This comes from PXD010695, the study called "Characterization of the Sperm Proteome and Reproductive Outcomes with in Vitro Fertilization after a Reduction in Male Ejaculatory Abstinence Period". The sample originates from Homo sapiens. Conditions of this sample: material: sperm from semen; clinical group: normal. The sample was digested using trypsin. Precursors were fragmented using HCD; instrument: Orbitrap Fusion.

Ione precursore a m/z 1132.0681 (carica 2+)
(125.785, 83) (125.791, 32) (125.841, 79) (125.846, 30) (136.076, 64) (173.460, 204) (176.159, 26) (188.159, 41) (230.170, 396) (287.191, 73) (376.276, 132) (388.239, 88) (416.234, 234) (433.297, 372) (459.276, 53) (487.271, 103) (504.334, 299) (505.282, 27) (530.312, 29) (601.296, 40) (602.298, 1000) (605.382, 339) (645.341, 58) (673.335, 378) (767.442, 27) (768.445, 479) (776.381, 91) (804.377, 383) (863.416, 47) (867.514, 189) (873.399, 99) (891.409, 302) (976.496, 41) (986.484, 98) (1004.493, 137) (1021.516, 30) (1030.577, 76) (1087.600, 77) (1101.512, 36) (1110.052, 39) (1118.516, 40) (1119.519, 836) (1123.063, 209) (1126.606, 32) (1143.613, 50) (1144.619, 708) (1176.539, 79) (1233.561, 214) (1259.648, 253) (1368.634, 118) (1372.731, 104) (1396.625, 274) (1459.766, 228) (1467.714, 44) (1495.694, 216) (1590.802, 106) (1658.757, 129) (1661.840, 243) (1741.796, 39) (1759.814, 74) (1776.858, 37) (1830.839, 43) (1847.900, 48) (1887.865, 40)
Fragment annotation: 376.276 y1, 433.297 y2, 504.334 y3, 605.382 y4, 768.445 y5, 867.514 y6, 1030.577 y7, 1087.600 y8, 1144.619 y9, 1259.648 y10, 1372.731 y11, 1459.766 y12, 1590.802 y13, 1661.840 y14, 1776.858 y15, 1847.900 y16, 287.191 b1, 416.234 b2, 487.271 b3, 602.298 b4, 673.335 b5, 804.377 b6, 891.409 b7, 1004.493 b8, 1119.519 b9, 1176.539 b10, 1233.561 b11, 1396.625 b12, 1495.694 b13, 1658.757 b14, 1759.814 b15, 1830.839 b16, 1887.865 b17, 1126.606 y9-H2O, 873.399 b7-H2O, 986.484 b8-H2O, 1101.512 b9-H2O, 1741.796 b15-H2O, 388.239 a2, 459.276 a3, 645.341 a5, 776.381 a6, 863.416 a7, 976.496 a8, 1368.634 a12, 1123.063 precursor-H2O²⁺, 136.076 Imm-Y, 230.170 cleaved tag
Shortlist:
* [+229.1629]-GEADAMSLDGGYVYTAGK[+229.1629] (firm, 99%)
Mods: a TMT 6/10/11-plex tag on the N-terminus and a TMT 6/10/11-plex tag on K18 | Molecular formula: C93[13C]8H157N21[15N]2O33S | Theoretical neutral mass: 2262.1244 Da | Mass error: -1.2 ppm | Share of listed intensity explained: 92% | Protein match: Lactotransferrin (LTF, P02788) | Protein's organism: Homo sapiens